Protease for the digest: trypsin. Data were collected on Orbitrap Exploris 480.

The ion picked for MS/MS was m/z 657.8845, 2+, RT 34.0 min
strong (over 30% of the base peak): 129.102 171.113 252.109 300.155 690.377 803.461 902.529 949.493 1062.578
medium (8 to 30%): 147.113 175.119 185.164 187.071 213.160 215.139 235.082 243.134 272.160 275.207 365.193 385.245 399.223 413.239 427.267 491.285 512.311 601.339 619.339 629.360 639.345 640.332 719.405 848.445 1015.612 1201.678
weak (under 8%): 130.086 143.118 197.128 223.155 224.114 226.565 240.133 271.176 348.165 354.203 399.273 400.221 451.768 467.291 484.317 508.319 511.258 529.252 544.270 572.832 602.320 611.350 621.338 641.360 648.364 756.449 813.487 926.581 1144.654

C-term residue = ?
K (lysine).

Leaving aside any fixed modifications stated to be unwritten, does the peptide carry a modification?
Negative.

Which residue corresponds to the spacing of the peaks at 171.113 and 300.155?
The difference is 129.042, which corresponds to glutamate (E), residue mass 129.043.

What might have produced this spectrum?
1. IGEIVIAQSEKK (99%)

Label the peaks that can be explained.
y1 = 147.11; y2 = 275.21; y4 = 491.29; y5 = 619.34; y6 = 690.38; y7 = 803.46; y8 = 902.53; y8^2+ = 451.77; y9 = 1015.61; y10 = 1144.65; y10^2+ = 572.83; y11 = 1201.68; y11^2+ = 601.34; b2 = 171.11; b3 = 300.16; b4 = 413.24; b5 = 512.31; y1-18 = 129.10; y1-17 = 130.09; y5-17 = 602.32; a2 = 143.12; a3 = 272.16; a4 = 385.25; internal-IV-28 = 185.16; internal-GE = 187.07; internal-IV = 213.16; internal-EI-28 = 215.14; internal-EI = 243.13; internal-GEIV = 399.22; internal-IAQS = 400.22

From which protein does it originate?
Formate--tetrahydrofolate ligase (fhs, H9UD42), residues 221 to 232.

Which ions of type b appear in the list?
b2, b3, b4 and b5.

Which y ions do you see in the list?
y1, y2, y4, y5, y6, y7, y8, y9, y10 and y11.